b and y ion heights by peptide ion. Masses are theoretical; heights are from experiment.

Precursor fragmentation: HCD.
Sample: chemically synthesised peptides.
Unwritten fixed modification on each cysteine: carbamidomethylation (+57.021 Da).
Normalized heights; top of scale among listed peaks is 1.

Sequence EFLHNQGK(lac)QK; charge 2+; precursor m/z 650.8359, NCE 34
* Mz = 774.410 intensity = 1.00 id = y6
* Mz = 456.238 intensity = 0.81 id = y7++
* Mz = 911.469 intensity = 0.61 id = y7
* Mz = 277.118 intensity = 0.45 id = b2
* Mz = 532.309 intensity = 0.35 id = y4
* Mz = 512.780 intensity = 0.29 id = y8++
* Mz = 660.367 intensity = 0.22 id = y5
* Mz = 147.113 intensity = 0.22 id = y1
* Mz = 1024.553 intensity = 0.17 id = y8
* Mz = 275.171 intensity = 0.15 id = y2
* Mz = 826.384 intensity = 0.13 id = b7
* Mz = 527.261 intensity = 0.13 id = b4
* Mz = 1026.500 intensity = 0.12 id = b8
* Mz = 769.363 intensity = 0.11 id = b6
* Mz = 1154.559 intensity = 0.10 id = b9
* Mz = 475.287 intensity = 0.10 id = y3
* Mz = 641.304 intensity = 0.09 id = b5
* Mz = 586.315 intensity = 0.08 id = y9++

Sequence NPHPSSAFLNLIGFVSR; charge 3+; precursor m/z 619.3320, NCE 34
* Mz = 565.309 intensity = 1.00 id = y5
* Mz = 678.393 intensity = 0.52 id = y6
* Mz = 838.384 intensity = 0.29 id = b8
* Mz = 905.520 intensity = 0.17 id = y8
* Mz = 175.119 intensity = 0.16 id = y1
* Mz = 1065.511 intensity = 0.14 id = b10
* Mz = 691.316 intensity = 0.13 id = b7
* Mz = 791.477 intensity = 0.12 id = y7
* Mz = 951.468 intensity = 0.11 id = b9
* Mz = 508.288 intensity = 0.11 id = y4
* Mz = 361.219 intensity = 0.06 id = y3
* Mz = 1178.595 intensity = 0.05 id = b11
* Mz = 262.151 intensity = 0.05 id = y2
* Mz = 349.162 intensity = 0.04 id = b3
* Mz = 476.238 intensity = 0.04 id = b9++
* Mz = 419.696 intensity = 0.03 id = b8++
* Mz = 212.103 intensity = 0.02 id = b2
* Mz = 533.247 intensity = 0.02 id = b5
* Mz = 533.259 intensity = 0.02 id = b10++
* Mz = 1018.604 intensity = 0.02 id = y9

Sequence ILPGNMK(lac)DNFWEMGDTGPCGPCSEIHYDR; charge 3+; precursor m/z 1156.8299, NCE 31
* Mz = 175.119 intensity = 1.00 id = y1
* Mz = 590.268 intensity = 0.68 id = y4
* Mz = 1233.532 intensity = 0.50 id = y10
* Mz = 227.175 intensity = 0.45 id = b2
* Mz = 453.209 intensity = 0.41 id = y3
* Mz = 703.352 intensity = 0.40 id = y5
* Mz = 919.427 intensity = 0.40 id = y7
* Mz = 832.395 intensity = 0.37 id = y6
* Mz = 882.359 intensity = 0.35 id = y15++
* Mz = 495.293 intensity = 0.14 id = b5
* Mz = 617.269 intensity = 0.12 id = y10++
* Mz = 941.476 intensity = 0.12 id = b8
* Mz = 1322.020 intensity = 0.12 id = y22++
* Mz = 290.146 intensity = 0.12 id = y2
* Mz = 697.285 intensity = 0.08 id = y11++
* Mz = 295.638 intensity = 0.06 id = y4++
* Mz = 1388.667 intensity = 0.06 id = b11
* Mz = 460.217 intensity = 0.05 id = y7++
* Mz = 826.449 intensity = 0.04 id = b7
* Mz = 1264.507 intensity = 0.04 id = y21++

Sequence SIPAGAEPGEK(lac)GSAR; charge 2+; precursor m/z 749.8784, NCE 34
* Mz = 873.442 intensity = 1.00 id = y8
* Mz = 1130.544 intensity = 0.28 id = y11
* Mz = 649.820 intensity = 0.27 id = y13++
* Mz = 706.362 intensity = 0.23 id = y14++
* Mz = 1002.485 intensity = 0.18 id = y9
* Mz = 1201.581 intensity = 0.15 id = y12
* Mz = 1298.634 intensity = 0.14 id = y13
* Mz = 437.225 intensity = 0.10 id = y8++
* Mz = 175.119 intensity = 0.09 id = y1
* Mz = 590.326 intensity = 0.08 id = y5
* Mz = 1073.522 intensity = 0.07 id = y10
* Mz = 776.390 intensity = 0.05 id = y7
* Mz = 390.210 intensity = 0.04 id = y4
* Mz = 201.123 intensity = 0.03 id = b2
* Mz = 298.176 intensity = 0.02 id = b3
* Mz = 719.368 intensity = 0.01 id = y6
* Mz = 246.156 intensity = 0.01 id = y2
* Mz = 601.294 intensity = 0.01 id = y12++
* Mz = 333.188 intensity = 0.01 id = y3
* Mz = 909.431 intensity = 0.01 id = b10
* Mz = 537.265 intensity = 0.01 id = y10++

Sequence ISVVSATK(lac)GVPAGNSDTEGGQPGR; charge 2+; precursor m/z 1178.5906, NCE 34
* Mz = 1342.598 intensity = 1.00 id = y14
* Mz = 1498.688 intensity = 0.20 id = y16
* Mz = 329.193 intensity = 0.14 id = y3
* Mz = 801.385 intensity = 0.12 id = y8
* Mz = 571.295 intensity = 0.10 id = y6
* Mz = 1174.508 intensity = 0.06 id = y12
* Mz = 1441.667 intensity = 0.06 id = y15
* Mz = 175.119 intensity = 0.04 id = y1
* Mz = 1698.804 intensity = 0.04 id = y17
* Mz = 1799.852 intensity = 0.03 id = y18
* Mz = 1957.921 intensity = 0.03 id = y20
* Mz = 399.260 intensity = 0.02 id = b4
* Mz = 300.192 intensity = 0.02 id = b3
* Mz = 1117.487 intensity = 0.02 id = y11
* Mz = 1870.889 intensity = 0.02 id = y19
* Mz = 1245.545 intensity = 0.02 id = y13
* Mz = 1003.444 intensity = 0.02 id = y10
* Mz = 557.329 intensity = 0.01 id = b6
* Mz = 671.803 intensity = 0.01 id = y14++
* Mz = 514.273 intensity = 0.01 id = y5
* Mz = 201.123 intensity = 0.01 id = b2

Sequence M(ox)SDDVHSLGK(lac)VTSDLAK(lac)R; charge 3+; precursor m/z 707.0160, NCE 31
* Mz = 862.463 intensity = 1.00 id = y7
* Mz = 175.119 intensity = 0.90 id = y1
* Mz = 761.415 intensity = 0.78 id = y6
* Mz = 961.531 intensity = 0.39 id = y8
* Mz = 674.383 intensity = 0.30 id = y5
* Mz = 559.356 intensity = 0.26 id = y4
* Mz = 1158.510 intensity = 0.18 id = b10
* Mz = 375.235 intensity = 0.16 id = y2
* Mz = 958.393 intensity = 0.15 id = b9
* Mz = 579.758 intensity = 0.15 id = b10++
* Mz = 235.075 intensity = 0.14 id = b2
* Mz = 629.293 intensity = 0.13 id = b11++
* Mz = 701.256 intensity = 0.13 id = b6
* Mz = 446.272 intensity = 0.09 id = y3
* Mz = 901.372 intensity = 0.09 id = b8
* Mz = 1218.669 intensity = 0.08 id = y10
* Mz = 666.380 intensity = 0.07 id = y11++
* Mz = 709.896 intensity = 0.06 id = y12++
* Mz = 381.211 intensity = 0.06 id = y6++
* Mz = 885.473 intensity = 0.06 id = y15++
* Mz = 827.960 intensity = 0.05 id = y14++
* Mz = 788.288 intensity = 0.05 id = b7
* Mz = 479.700 intensity = 0.04 id = b9++
* Mz = 465.129 intensity = 0.04 id = b4
* Mz = 451.190 intensity = 0.04 id = b8++
* Mz = 723.332 intensity = 0.03 id = b13++
* Mz = 581.327 intensity = 0.01 id = y9++

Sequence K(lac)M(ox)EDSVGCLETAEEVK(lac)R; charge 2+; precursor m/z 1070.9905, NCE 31
* Mz = 348.159 intensity = 1.00 id = b2
* Mz = 1146.600 intensity = 0.79 id = y9
* Mz = 803.426 intensity = 0.63 id = y6
* Mz = 175.119 intensity = 0.51 id = y1
* Mz = 375.235 intensity = 0.50 id = y2
* Mz = 1363.652 intensity = 0.43 id = y11
* Mz = 592.228 intensity = 0.40 id = b4
* Mz = 474.303 intensity = 0.39 id = y3
* Mz = 904.473 intensity = 0.37 id = y7
* Mz = 778.329 intensity = 0.32 id = b6
* Mz = 1033.516 intensity = 0.29 id = y8
* Mz = 603.346 intensity = 0.24 id = y4
* Mz = 477.201 intensity = 0.21 id = b3
* Mz = 970.932 intensity = 0.08 id = y16++
* Mz = 1108.465 intensity = 0.05 id = b9
* Mz = 732.389 intensity = 0.03 id = y5

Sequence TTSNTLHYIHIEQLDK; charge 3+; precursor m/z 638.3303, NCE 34
* Mz = 147.113 intensity = 1.00 id = y1
* Mz = 855.944 intensity = 0.97 id = y14++
* Mz = 648.341 intensity = 0.83 id = y10++
* Mz = 882.468 intensity = 0.77 id = y7
* Mz = 203.103 intensity = 0.58 id = b2
* Mz = 1158.615 intensity = 0.58 id = y9
* Mz = 745.409 intensity = 0.54 id = y6
* Mz = 262.140 intensity = 0.47 id = y2
* Mz = 1295.674 intensity = 0.46 id = y10
* Mz = 826.426 intensity = 0.42 id = b14++
* Mz = 632.325 intensity = 0.39 id = y5
* Mz = 906.468 intensity = 0.35 id = y15++
* Mz = 995.552 intensity = 0.31 id = y8
* Mz = 441.738 intensity = 0.29 id = y7++
* Mz = 503.282 intensity = 0.26 id = y4
* Mz = 375.224 intensity = 0.24 id = y3
* Mz = 755.407 intensity = 0.24 id = y12++
* Mz = 812.428 intensity = 0.22 id = y13++
* Mz = 579.811 intensity = 0.21 id = y9++
* Mz = 704.883 intensity = 0.14 id = y11++
* Mz = 1031.516 intensity = 0.13 id = b9
* Mz = 404.178 intensity = 0.09 id = b4
* Mz = 498.280 intensity = 0.09 id = y8++
* Mz = 1408.758 intensity = 0.09 id = y11

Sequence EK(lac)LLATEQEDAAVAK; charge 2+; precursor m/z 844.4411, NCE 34
* Mz = 330.166 intensity = 1.00 id = b2
* Mz = 1132.548 intensity = 0.86 id = y11
* Mz = 443.250 intensity = 0.68 id = b3
* Mz = 1061.511 intensity = 0.67 id = y10
* Mz = 1245.632 intensity = 0.45 id = y12
* Mz = 1358.716 intensity = 0.34 id = y13
* Mz = 960.463 intensity = 0.24 id = y9
* Mz = 459.293 intensity = 0.23 id = y5
* Mz = 218.150 intensity = 0.18 id = y2
* Mz = 831.421 intensity = 0.16 id = y8
* Mz = 388.255 intensity = 0.15 id = y4
* Mz = 147.113 intensity = 0.14 id = y1
* Mz = 317.218 intensity = 0.13 id = y3
* Mz = 574.320 intensity = 0.12 id = y6
* Mz = 703.362 intensity = 0.11 id = y7
* Mz = 556.334 intensity = 0.07 id = b4
* Mz = 627.371 intensity = 0.04 id = b5

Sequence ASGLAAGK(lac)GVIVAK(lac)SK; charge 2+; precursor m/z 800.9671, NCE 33
* Mz = 1130.678 intensity = 1.00 id = y10
* Mz = 873.540 intensity = 1.00 id = y8
* Mz = 1201.715 intensity = 0.79 id = y11
* Mz = 505.298 intensity = 0.67 id = y4
* Mz = 400.219 intensity = 0.55 id = b5
* Mz = 1272.752 intensity = 0.48 id = y12
* Mz = 604.366 intensity = 0.48 id = y5
* Mz = 717.451 intensity = 0.46 id = y6
* Mz = 329.182 intensity = 0.44 id = b4
* Mz = 434.261 intensity = 0.37 id = y3
* Mz = 234.145 intensity = 0.27 id = y2
* Mz = 1073.656 intensity = 0.26 id = y9
* Mz = 216.098 intensity = 0.21 id = b3
* Mz = 816.519 intensity = 0.17 id = y7
* Mz = 471.256 intensity = 0.11 id = b6
* Mz = 147.113 intensity = 0.06 id = y1
* Mz = 528.278 intensity = 0.06 id = b7
* Mz = 884.484 intensity = 0.06 id = b10
* Mz = 728.394 intensity = 0.05 id = b8
* Mz = 159.076 intensity = 0.05 id = b2
* Mz = 785.415 intensity = 0.04 id = b9
* Mz = 584.340 intensity = 0.03 id = b13++
* Mz = 1442.858 intensity = 0.02 id = y14
* Mz = 499.287 intensity = 0.02 id = b11++
* Mz = 537.332 intensity = 0.02 id = y9++
* Mz = 997.568 intensity = 0.02 id = b11